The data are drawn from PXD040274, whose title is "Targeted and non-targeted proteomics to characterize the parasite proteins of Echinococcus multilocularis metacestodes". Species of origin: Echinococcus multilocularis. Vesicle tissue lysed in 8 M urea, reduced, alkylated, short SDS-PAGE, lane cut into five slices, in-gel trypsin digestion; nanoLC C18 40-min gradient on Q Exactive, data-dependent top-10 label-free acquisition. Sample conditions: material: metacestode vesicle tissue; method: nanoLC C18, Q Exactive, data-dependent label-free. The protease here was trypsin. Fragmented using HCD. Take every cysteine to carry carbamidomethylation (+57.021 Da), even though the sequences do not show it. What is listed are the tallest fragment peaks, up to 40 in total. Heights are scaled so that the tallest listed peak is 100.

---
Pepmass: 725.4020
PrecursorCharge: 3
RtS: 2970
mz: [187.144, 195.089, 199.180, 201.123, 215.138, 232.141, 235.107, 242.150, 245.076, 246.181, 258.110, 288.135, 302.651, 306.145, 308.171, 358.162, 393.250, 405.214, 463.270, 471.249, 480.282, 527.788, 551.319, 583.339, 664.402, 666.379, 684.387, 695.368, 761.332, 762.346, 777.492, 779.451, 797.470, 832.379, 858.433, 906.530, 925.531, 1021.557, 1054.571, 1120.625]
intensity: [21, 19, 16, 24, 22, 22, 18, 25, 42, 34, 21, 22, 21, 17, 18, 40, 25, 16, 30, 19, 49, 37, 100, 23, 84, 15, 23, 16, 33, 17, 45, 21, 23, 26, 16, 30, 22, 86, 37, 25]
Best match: FKGHLTLQEVDELIASFVK
Assignment confidence: 99%
Alternatives: none
Theoretical neutral mass: 2173.1783 Da
Precursor mass error: +2.7 ppm
Protein match: carbonyl reductase (NADPH) (EmuJ_000113500, A0A087VYH2)
Protein positions: 159-177
Protein's organism: Echinococcus multilocularis
Precursor neutral mass: 2173.184 Da
Residues whose order the peaks leave open: F1-L5, V18-K19
Fragment ions:
m/z 187.14: int. LT-CO
m/z 195.09: int. GH
m/z 215.14: int. LT
m/z 235.11: int. SF
m/z 242.15: int. LQ
m/z 245.08: int. DE
m/z 246.18: y2+
m/z 258.11: int. QE
m/z 288.14: int. ASF-H2O
m/z 306.15: int. ASF
m/z 308.17: int. GHL
m/z 358.16: int. DEL
m/z 393.25: y3+
m/z 405.21: int. ASFV
m/z 463.27: b8++
m/z 471.25: int. DELI
m/z 480.28: y4+
m/z 527.79: b9++
m/z 551.32: y5+
m/z 583.34: b5+
m/z 664.40: y6+
m/z 666.38: b6-H2O+
m/z 684.39: b6+
m/z 777.49: y7+
m/z 779.45: b7-H2O+
m/z 797.47: b7+
m/z 906.53: y8+
m/z 925.53: b8+
m/z 1021.56: y9+
m/z 1054.57: b9+
m/z 1120.63: y10+